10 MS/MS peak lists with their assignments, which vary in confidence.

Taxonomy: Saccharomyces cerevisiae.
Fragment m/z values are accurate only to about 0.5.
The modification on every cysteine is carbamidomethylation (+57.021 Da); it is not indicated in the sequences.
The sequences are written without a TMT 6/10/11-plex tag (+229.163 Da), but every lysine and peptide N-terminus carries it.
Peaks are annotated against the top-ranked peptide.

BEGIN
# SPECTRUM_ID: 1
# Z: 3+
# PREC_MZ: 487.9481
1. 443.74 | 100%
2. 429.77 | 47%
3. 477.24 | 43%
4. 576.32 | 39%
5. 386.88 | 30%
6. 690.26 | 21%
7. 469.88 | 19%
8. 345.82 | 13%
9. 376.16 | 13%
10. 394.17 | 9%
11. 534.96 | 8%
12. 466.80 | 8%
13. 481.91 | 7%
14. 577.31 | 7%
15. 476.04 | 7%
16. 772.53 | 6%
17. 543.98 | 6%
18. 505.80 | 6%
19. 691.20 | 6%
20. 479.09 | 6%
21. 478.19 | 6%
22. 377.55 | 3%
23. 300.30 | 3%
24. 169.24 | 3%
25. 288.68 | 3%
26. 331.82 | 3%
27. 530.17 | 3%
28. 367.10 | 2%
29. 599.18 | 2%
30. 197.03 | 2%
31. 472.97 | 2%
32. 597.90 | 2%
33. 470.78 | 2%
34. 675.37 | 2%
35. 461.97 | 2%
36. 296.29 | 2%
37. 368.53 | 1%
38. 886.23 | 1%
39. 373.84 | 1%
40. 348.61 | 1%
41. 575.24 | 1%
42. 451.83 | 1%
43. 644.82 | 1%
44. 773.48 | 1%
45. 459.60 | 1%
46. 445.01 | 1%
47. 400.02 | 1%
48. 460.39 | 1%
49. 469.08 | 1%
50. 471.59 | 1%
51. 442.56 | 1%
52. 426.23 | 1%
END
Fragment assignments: b5²⁺ 443.74; y2 477.24; y3 576.32; y5²⁺ 386.88; b3 690.26; b3²⁺ 345.82; y1 376.16; b4²⁺ 394.17; b7-H2O²⁺ 534.96; y6²⁺ 466.80; precursor-H2O³⁺ 481.91; y3 13C 577.31; y5 772.53; b7²⁺ 543.98; b3 13C 691.20; y2 13C 478.19; y3²⁺ 288.68; b2 530.17; b1 367.10; y4 675.37; y5 13C 773.48
Top candidate: HYCPVVTK (confident)
Elemental formula: C61[13C]8H110N14[15N]2O16S | Precursor error: +0.6 ppm | Matched intensity: 72% | Stretches of unproven order: none

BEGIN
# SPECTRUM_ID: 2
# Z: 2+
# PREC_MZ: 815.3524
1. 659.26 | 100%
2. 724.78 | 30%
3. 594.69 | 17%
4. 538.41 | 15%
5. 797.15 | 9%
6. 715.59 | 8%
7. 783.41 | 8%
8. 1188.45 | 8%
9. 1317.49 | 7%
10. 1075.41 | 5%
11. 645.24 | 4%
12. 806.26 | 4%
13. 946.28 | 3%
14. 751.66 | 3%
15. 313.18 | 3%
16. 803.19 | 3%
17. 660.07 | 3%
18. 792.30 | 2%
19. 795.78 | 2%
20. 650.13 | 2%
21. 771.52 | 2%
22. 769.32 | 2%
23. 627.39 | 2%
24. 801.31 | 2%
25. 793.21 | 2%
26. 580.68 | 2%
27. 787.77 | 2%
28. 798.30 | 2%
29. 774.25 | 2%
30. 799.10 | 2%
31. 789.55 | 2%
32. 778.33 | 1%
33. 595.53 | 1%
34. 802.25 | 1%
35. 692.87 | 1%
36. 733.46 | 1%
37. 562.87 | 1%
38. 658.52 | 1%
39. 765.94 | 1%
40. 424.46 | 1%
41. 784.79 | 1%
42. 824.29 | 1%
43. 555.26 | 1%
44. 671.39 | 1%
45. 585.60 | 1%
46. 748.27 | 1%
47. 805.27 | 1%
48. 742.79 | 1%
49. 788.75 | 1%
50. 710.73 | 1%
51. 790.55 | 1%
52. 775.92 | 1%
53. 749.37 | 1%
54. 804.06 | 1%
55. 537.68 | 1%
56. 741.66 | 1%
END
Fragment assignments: b9²⁺ 659.26; b10²⁺ 724.78; b8²⁺ 594.69; b7²⁺ 538.41; b10-H2O²⁺ 715.59; b8 1188.45; b9 1317.49; b7 1075.41; precursor-H2O²⁺ 806.26; b6 946.28; y2 313.18
Top candidate: HSM[+15.9949]SEEELEMY (confident)
Elemental formula: C65[13C]4H105N14[15N]O26S2 | Precursor error: +0.1 ppm | Matched intensity: 70% | Stretches of unproven order: H1-E6

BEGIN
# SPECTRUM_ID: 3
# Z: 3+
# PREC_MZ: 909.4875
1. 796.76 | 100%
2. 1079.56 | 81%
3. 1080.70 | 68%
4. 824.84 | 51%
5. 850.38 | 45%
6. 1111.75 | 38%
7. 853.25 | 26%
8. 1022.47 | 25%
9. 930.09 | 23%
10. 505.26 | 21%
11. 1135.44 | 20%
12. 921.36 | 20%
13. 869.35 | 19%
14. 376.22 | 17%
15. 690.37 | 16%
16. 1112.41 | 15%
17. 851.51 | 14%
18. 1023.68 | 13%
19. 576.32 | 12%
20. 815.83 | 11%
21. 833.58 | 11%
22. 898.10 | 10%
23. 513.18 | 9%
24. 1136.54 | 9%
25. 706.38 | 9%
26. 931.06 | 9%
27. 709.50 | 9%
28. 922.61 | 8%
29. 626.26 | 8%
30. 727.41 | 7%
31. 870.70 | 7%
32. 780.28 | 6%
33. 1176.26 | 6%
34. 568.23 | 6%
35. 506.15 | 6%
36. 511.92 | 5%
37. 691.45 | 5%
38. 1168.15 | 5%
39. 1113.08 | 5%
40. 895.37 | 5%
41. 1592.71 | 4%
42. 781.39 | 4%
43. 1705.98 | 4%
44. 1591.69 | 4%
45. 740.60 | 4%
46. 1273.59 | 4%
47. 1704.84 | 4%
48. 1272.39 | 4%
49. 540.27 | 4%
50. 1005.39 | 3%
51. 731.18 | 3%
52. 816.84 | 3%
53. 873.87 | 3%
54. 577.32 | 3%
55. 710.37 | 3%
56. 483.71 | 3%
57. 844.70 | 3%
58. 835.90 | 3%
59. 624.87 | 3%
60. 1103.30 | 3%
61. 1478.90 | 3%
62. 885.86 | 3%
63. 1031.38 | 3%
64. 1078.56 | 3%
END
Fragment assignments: b12²⁺ 796.76; b7 1079.56; b7 13C 1080.70; y13²⁺ 824.84; y5 850.38; b18²⁺ 1111.75; b13²⁺ 853.25; y7 1022.47; y2 505.26; y8 1135.44; y6 921.36; b5 869.35; y1 376.22; y4 690.37; y5 13C 851.51; y3 576.32; y13-NH3²⁺ or y13-H2O²⁺ 815.83; y8 13C 1136.54; b4 706.38; b19²⁺ 1176.26; y8²⁺ 568.23; y2 13C 506.15; y7²⁺ 511.92; y4 13C 691.45; b12 13C 1592.71; b13 13C 1705.98; b12 1591.69; b13 1704.84; y7-NH3 1005.39; y3 13C 577.32; y9²⁺ 624.87
Top candidate: LTFDYPIPSTNIITACNAEK (confident)
Elemental formula: C117[13C]8H198N26[15N]2O37S | Precursor error: +0.2 ppm | Matched intensity: 76% | Stretches of unproven order: L1-D4, P6-I7, P8-N11

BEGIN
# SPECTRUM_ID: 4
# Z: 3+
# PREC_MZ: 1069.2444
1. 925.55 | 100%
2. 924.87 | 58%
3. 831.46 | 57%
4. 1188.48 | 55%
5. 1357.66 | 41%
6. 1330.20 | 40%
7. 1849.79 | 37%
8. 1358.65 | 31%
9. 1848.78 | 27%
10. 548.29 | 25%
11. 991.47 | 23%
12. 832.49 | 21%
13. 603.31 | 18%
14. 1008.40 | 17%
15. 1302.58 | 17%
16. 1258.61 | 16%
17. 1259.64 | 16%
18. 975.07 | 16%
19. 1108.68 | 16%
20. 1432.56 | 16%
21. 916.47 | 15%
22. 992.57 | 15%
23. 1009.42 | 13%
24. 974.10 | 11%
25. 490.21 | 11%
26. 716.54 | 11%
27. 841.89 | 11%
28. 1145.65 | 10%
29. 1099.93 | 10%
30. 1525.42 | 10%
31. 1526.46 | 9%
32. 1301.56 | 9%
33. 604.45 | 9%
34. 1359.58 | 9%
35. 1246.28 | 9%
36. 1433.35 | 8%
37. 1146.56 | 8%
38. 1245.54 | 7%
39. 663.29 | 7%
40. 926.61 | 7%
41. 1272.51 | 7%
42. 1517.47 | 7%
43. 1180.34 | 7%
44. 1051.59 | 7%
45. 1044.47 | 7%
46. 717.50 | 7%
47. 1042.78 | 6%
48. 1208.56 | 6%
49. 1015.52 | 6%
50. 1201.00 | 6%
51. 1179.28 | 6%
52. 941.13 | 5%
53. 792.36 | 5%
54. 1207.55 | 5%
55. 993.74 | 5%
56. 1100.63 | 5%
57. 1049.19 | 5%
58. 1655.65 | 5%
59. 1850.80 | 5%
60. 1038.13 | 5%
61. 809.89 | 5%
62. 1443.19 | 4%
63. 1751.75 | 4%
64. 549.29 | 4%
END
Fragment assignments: y14²⁺ 924.87; b5 831.46; y19²⁺ 1188.48; b10 1357.66; y14 13C 1849.79; y14 1848.78; y4 548.29; b6 991.47; b5 13C 832.49; b3 603.31; y8 1008.40; y21²⁺ 1302.58; b9 1258.61; b9 13C 1259.64; y23²⁺ 1432.56; y14-NH3²⁺ or y14-H2O²⁺ 916.47; b6 13C 992.57; y8 13C 1009.42; b2 490.21; b4 716.54; b8 1145.65; b3 13C 604.45; b8 13C 1146.56; y20²⁺ 1245.54; y5 663.29; b4 13C 717.50; y6 792.36; b18²⁺ 1207.55; b22²⁺ 1443.19; y13 1751.75; y4 13C 549.29
Top candidate: IFLIDCPGIVPPSSKDSEEDILFR (confident)
Elemental formula: C140[13C]8H235N31[15N]2O43S | Precursor error: -1.0 ppm | Matched intensity: 59% | Stretches of unproven order: P7-G8, P12-D16, S17-E18, F23-R24

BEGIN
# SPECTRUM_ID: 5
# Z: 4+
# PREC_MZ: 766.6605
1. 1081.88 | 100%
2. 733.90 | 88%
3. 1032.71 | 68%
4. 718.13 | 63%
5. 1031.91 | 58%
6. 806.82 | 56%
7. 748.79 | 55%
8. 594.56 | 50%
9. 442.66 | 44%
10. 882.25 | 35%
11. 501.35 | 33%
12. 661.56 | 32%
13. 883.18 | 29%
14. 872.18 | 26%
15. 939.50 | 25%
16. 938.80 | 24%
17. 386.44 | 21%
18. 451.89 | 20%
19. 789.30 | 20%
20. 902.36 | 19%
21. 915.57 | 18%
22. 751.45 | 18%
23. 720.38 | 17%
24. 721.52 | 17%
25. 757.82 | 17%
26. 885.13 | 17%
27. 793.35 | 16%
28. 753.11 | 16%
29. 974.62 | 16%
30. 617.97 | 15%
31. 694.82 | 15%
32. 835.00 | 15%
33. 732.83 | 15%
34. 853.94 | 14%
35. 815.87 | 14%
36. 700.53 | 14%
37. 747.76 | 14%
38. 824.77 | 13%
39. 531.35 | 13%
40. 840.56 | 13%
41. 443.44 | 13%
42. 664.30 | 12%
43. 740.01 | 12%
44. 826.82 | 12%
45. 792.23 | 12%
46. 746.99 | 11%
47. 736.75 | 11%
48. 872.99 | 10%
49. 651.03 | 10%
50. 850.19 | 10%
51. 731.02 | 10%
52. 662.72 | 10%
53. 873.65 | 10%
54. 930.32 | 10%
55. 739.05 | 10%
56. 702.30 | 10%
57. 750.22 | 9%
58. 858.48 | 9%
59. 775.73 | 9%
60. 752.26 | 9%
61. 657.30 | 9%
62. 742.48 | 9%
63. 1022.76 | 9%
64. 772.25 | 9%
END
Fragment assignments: y20²⁺ 1081.88; y13²⁺ 718.13; y19²⁺ 1031.91; b10²⁺ 594.56; y16²⁺ 882.25; y12²⁺ 661.56; b15²⁺ 872.18; b6 789.30; b16²⁺ 915.57; y7 793.35; y18²⁺ 974.62; y11²⁺ 617.97; b3 531.35; y6 664.30; b5 702.30
Top candidate: STIGNSLVDALDTLISDGRIEASLAM[+15.9949]R (confident)
Elemental formula: C126[13C]4H224N35[15N]O46S | Precursor error: +0.3 ppm | Matched intensity: 34% | Stretches of unproven order: S1-I3, G4-N5, D12-L14, D17-I20, A22-R27

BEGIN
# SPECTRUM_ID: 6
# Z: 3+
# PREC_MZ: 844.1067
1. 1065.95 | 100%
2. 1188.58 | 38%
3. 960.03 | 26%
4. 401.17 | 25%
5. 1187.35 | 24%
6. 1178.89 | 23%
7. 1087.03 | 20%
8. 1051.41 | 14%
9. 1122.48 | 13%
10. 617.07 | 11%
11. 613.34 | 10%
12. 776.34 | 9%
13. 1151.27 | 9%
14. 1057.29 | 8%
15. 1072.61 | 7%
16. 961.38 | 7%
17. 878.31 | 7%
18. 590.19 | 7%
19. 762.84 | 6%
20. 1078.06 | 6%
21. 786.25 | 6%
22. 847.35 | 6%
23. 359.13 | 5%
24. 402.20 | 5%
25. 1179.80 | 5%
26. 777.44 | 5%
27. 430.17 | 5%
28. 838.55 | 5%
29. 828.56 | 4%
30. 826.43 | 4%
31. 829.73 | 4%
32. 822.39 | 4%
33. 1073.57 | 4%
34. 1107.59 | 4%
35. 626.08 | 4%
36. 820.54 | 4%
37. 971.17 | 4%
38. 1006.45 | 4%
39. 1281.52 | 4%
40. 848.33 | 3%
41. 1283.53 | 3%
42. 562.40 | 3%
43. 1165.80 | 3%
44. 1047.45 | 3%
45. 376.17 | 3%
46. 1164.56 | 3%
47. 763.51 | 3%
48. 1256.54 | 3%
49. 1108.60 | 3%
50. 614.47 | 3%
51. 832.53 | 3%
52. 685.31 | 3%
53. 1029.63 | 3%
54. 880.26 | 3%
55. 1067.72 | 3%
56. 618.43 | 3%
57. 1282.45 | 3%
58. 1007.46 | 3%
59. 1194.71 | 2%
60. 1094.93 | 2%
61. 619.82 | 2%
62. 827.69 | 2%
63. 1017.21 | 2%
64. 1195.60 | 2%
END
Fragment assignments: b18²⁺ 1065.95; y3 401.17; b20²⁺ 1178.89; y20²⁺ 1087.03; y19²⁺ 1051.41; b19²⁺ 1122.48; b9²⁺ 617.07; y5 613.34; b4 776.34; b3 590.19; b5 847.35; b1 359.13; b4 13C 777.44; b2 430.17; y10-NH3 1107.59; b5 13C 848.33; b7 1047.45; y10-NH3 13C 1108.60; y5 13C 614.47; y13²⁺ 685.31
Top candidate: EACWAISNASSGGLQRPDIIR (confident)
Elemental formula: C105[13C]4H177N32[15N]O34S | Precursor error: +0.9 ppm | Matched intensity: 52% | Stretches of unproven order: I6-S7, S10-R16, P17-D18

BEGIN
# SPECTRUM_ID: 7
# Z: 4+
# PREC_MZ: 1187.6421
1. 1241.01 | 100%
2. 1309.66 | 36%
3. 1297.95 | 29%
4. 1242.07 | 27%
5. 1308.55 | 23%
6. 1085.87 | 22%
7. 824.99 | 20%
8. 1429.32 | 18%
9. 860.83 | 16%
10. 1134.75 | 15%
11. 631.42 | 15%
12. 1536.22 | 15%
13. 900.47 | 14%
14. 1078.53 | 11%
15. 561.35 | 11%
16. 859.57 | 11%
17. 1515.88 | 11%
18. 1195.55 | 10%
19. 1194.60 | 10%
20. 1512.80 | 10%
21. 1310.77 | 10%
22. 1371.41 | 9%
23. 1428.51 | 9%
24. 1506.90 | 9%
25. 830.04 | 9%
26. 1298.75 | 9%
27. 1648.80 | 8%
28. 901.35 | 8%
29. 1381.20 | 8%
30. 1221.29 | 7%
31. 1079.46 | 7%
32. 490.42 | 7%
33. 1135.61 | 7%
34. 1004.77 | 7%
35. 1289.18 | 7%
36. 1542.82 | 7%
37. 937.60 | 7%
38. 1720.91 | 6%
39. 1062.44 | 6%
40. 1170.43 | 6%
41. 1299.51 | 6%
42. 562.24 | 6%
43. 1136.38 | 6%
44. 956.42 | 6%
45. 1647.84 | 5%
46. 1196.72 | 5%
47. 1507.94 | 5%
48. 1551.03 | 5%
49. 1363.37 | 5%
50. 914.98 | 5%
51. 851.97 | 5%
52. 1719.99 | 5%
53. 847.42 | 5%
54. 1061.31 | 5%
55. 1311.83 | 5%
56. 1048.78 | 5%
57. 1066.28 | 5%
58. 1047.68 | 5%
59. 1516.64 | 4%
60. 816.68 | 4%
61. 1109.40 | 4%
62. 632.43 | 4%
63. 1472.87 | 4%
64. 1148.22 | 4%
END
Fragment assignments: none made
Top candidate: no peptide assigned

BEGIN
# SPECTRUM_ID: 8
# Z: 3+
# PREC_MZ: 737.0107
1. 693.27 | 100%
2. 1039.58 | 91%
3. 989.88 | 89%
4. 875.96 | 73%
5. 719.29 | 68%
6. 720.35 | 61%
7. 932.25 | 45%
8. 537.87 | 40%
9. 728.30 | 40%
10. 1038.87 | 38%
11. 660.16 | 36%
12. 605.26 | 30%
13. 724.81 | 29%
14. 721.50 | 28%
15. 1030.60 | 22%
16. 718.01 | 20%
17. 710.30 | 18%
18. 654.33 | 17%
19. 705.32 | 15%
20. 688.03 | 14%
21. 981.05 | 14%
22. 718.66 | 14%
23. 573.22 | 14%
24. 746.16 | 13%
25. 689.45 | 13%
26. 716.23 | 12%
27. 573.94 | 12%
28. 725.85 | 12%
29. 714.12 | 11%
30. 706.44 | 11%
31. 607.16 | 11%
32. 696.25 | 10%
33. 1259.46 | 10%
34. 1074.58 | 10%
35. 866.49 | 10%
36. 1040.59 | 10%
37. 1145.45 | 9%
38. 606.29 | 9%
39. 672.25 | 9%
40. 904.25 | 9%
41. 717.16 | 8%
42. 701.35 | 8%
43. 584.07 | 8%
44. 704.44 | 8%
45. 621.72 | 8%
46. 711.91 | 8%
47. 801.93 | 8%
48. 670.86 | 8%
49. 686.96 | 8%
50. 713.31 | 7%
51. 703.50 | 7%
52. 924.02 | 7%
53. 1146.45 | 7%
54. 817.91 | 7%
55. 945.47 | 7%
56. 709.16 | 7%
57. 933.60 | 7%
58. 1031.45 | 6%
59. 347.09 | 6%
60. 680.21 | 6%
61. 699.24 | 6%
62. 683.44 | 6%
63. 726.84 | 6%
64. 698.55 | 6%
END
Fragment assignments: none made
Top candidate: not identified

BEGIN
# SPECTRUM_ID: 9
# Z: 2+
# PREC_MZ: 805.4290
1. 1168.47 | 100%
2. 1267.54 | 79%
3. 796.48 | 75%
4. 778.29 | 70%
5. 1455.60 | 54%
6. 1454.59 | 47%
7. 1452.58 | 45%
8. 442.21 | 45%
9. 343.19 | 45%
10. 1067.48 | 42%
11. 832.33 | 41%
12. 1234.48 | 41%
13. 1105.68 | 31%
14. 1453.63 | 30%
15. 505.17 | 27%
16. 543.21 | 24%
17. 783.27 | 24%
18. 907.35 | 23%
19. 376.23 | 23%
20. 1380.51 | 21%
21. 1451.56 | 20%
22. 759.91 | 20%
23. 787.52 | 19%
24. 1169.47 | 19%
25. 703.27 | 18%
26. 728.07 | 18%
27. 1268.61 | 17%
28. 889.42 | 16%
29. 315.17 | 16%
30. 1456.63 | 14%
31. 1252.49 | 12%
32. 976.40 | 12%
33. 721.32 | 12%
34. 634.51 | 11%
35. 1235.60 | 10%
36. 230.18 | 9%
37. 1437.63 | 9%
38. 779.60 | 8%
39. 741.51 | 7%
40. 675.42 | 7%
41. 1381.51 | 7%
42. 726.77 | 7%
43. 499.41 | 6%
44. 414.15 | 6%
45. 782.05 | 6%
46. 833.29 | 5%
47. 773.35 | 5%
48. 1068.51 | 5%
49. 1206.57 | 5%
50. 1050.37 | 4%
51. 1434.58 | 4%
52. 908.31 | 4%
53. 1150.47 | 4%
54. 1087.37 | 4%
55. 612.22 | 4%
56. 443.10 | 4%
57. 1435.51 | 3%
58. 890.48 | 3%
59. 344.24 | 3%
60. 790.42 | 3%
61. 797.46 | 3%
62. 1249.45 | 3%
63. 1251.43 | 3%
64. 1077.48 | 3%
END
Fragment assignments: y8 1168.47; y9 1267.54; precursor-H2O²⁺ 796.48; y5 778.29; b2 442.21; b1 343.19; y7 1067.48; b5 832.33; b9 1234.48; y2 505.17; b3 543.21; y6 907.35; y1 376.23; y8 13C 1169.47; b4 703.27; y9 13C 1268.61; b6 889.42; a1 315.17; b7 976.40; y4 721.32; y9²⁺ 634.51; b9 13C 1235.60; a4 675.42; a2 414.15; b5 13C 833.29; y7 13C 1068.51; a9 1206.57; y7-NH3 1050.37; y6 13C 908.31; y8-H2O 1150.47; b8-H2O 1087.37; b2 13C 443.10; b6 13C 890.48; y9-H2O 1249.45; a8 1077.48
Top candidate: LVTCEGSEEK (confident)
Elemental formula: C62[13C]8H118N14[15N]2O24S | Precursor error: -0.0 ppm | Matched intensity: 65% | Stretches of unproven order: none

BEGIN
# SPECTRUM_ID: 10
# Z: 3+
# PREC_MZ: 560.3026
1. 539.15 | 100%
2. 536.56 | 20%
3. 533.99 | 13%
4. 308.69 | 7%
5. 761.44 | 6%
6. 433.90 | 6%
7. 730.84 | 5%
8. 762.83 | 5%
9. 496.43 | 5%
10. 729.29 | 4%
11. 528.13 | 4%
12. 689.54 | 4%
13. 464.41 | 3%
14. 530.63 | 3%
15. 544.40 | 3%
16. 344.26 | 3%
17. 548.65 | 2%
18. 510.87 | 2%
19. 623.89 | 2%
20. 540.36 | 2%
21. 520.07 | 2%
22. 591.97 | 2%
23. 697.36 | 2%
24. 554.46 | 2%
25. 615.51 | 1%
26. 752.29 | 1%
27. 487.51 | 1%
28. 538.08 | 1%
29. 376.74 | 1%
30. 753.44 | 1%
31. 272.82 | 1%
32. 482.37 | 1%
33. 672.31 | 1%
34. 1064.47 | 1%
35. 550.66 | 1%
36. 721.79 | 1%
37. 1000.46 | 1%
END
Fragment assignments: none made
Top candidate: not identified